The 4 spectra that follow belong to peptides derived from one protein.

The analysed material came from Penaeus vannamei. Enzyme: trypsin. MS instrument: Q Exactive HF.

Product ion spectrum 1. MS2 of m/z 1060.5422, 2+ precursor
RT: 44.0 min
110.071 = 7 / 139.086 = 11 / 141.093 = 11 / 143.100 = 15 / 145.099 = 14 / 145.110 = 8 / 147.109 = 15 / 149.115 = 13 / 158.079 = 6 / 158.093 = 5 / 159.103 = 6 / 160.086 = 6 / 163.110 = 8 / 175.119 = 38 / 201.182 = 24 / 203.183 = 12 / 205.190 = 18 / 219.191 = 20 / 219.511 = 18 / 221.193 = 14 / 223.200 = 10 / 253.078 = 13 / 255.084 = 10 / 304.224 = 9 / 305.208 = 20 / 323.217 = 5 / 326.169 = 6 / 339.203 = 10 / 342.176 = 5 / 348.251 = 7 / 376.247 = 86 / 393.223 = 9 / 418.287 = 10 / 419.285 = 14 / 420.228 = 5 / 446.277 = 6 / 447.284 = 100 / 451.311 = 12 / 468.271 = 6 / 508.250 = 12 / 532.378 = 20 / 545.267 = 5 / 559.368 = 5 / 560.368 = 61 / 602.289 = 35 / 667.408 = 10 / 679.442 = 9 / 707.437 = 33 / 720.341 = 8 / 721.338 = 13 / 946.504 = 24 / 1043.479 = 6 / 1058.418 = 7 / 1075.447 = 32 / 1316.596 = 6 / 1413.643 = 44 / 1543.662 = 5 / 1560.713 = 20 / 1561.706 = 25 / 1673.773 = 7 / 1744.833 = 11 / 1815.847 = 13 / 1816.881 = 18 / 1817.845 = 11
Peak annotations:
ion	m/z
y1 +R	175.119
y5	545.267
y6 +G	602.289
y10	1075.447
y12 +LQ	1316.596
y13 +P	1413.643
y14 +F	1560.713
y15 +I	1673.773
y16 +A	1744.833
b1 +[iTRAQ8plex]-A	376.247
b2 +A	447.284
b3 +I	560.368
b4 +F	707.437
y1-NH3	158.093
y10-NH3	1058.418
a1	348.251
a2	419.285
a3	532.378
a4	679.442
PLQ internal	339.203
y14 M+1	1561.706
Suggested sequence: [iTRAQ8plex]-AAIFPLQPSC[Carbamidomethyl]EGPTGDR
Conf.: near certain

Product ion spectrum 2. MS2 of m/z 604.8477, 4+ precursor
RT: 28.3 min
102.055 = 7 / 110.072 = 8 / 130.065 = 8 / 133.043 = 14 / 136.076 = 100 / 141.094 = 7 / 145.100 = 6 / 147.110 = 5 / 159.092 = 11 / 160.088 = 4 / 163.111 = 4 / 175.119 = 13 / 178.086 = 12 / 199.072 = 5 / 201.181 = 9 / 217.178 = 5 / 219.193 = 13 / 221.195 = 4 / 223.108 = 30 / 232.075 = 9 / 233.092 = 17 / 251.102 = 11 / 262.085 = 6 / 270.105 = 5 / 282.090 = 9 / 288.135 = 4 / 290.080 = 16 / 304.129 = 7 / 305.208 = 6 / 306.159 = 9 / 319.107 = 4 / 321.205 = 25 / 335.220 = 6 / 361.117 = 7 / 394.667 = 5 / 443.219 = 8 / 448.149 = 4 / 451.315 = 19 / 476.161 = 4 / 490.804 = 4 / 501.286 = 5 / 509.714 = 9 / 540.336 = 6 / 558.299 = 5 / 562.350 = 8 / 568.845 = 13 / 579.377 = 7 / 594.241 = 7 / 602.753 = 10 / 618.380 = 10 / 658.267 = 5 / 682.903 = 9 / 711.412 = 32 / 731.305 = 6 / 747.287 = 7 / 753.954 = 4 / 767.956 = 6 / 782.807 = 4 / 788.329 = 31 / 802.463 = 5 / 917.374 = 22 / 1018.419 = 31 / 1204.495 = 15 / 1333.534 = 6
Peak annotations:
ion	m/z
y1 +K[iTRAQ8plex]	451.315
y2 +Q	579.377
b3(2+) +[iTRAQ8plex]-K[iTRAQ8plex]EN	490.804
b4(2+) +V	540.336
b5(2+) +G	568.845
b6(2+) +V	618.380
b7(2+) +E	682.903
b8(2+) +G	711.412
b9(2+) +L	767.956
y2-NH3	562.350
b10-H2O(2+)	802.463
imm E	102.055
Suggested sequence: [iTRAQ8plex]-K[iTRAQ8plex]ENVGVEGLSSEQK[iTRAQ8plex]
Conf.: near certain

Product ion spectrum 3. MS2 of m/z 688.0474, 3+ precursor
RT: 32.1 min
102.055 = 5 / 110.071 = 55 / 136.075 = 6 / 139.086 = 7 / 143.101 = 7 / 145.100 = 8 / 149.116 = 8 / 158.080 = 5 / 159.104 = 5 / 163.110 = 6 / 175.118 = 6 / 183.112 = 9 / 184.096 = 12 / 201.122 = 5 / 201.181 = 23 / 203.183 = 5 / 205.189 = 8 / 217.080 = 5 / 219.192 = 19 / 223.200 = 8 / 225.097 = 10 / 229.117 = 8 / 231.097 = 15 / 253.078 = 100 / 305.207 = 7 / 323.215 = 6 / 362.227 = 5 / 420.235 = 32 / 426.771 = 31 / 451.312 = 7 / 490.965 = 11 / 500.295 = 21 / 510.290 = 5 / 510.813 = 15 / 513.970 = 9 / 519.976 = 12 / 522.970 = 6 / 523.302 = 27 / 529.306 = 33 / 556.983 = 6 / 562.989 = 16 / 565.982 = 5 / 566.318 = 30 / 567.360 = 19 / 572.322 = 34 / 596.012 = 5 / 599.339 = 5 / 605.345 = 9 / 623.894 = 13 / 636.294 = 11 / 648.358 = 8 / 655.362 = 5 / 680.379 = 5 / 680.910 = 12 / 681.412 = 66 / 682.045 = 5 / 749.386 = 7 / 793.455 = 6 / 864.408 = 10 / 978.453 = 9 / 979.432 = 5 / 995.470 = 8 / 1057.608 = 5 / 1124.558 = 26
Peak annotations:
ion	m/z
b1 +[iTRAQ8plex]-D	420.235
b2(2+) +K[iTRAQ8plex]	426.771
b4(2+) +PA	510.813
b5(2+) +L	567.360
b6(2+) +L	623.894
b7(2+) +D	681.412
b9(2+) +HS	793.455
y1-H2O	102.055
y2-H2O	231.097
p-H2O(3+)	682.045
PALLD internal	510.290
imm H	110.071
Suggested sequence: [iTRAQ8plex]-DK[iTRAQ8plex]PALLDHSEVET
Conf.: near certain

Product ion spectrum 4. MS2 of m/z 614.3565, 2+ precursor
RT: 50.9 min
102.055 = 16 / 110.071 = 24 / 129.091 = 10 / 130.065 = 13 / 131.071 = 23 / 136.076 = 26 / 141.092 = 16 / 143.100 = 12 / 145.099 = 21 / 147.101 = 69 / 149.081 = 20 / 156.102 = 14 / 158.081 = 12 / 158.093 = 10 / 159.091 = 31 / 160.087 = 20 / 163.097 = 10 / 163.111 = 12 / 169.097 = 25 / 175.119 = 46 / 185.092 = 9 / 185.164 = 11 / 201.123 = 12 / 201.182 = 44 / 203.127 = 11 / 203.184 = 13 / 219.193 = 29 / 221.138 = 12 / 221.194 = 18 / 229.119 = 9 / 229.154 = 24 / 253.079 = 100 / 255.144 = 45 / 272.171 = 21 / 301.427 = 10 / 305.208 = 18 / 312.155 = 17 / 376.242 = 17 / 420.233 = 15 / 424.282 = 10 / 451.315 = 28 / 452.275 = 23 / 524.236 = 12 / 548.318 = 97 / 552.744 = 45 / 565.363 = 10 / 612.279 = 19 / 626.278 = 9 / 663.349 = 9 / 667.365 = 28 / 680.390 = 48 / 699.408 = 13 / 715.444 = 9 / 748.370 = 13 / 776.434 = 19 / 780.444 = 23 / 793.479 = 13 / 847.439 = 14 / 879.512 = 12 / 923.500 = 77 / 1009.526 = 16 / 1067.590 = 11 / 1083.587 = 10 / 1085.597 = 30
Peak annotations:
ion	m/z
y1 +R	175.119
y2 +P	272.171
y4 +LY	548.318
y5 +D	663.349
y6 +L	776.434
b1 +[iTRAQ8plex]-F	452.275
b2 +L	565.363
b3 +D	680.390
b4 +L	793.479
y1-NH3	158.093
y2-NH3	255.144
a1	424.282
imm Y	136.076
Suggested sequence: [iTRAQ8plex]-FLDLYPR
Conf.: near certain

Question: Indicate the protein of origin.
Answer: Peptidase M3A/M3B catalytic domain-containing protein (C7M84_019277, A0A3R7PE80).

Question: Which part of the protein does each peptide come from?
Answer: KENVGVEGLSSEQK (114-127), FLDLYPR (400-406), AAIFPLQPSCEGPTGDR (413-429), DKPALLDHSEVET (446-458).

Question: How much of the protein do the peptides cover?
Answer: 51/667 residues (8%).